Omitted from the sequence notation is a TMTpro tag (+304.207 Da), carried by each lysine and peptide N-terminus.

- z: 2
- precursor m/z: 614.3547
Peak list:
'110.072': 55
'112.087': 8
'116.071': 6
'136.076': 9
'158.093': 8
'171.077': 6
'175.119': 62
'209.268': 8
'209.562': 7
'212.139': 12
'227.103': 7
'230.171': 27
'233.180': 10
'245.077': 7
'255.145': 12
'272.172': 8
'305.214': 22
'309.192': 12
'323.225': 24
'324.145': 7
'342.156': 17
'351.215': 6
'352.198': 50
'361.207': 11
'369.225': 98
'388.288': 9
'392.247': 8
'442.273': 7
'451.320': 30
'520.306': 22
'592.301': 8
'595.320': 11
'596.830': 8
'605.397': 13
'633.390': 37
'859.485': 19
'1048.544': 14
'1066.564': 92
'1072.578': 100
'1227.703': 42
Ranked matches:
- SAGIPEPPR (confidence 99%)
Elemental formula: C48[13C]7H91N13[15N]2O16
Calculated monoisotopic mass: 1226.6944 Da
Error: +0.4 ppm
From protein: Synaptopodin 2-like protein (SYNPO2L, Q9H987)
Location: 745-753
Organism: Homo sapiens
Neutral mass: 1226.695 Da
Peptide ends: one end was not made by the enzyme
Order not shown by the fragments: A2-G3, P5-E6
Labelled peaks: 175.12 (y1) | 272.17 (y2) | 369.23 (y3) | 595.32 (y5) | 392.25 (b1) | 520.31 (b3) | 633.39 (b4) | 859.49 (b6) | 158.09 (y1-NH3) | 255.15 (y2-NH3) | 351.22 (y3-H2O) | 352.20 (y3-NH3) | 605.40 (a4) | 1227.70 (precursor) | 112.09 (immonium R-NH3) | 305.21 (tag ion)

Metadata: Origin (species): Homo sapiens. Protein cleavage by trypsin. Spectra were acquired on Q Exactive HF-X. Processing: isotope clusters collapsed and converted to charge 1; other peaks left as measured.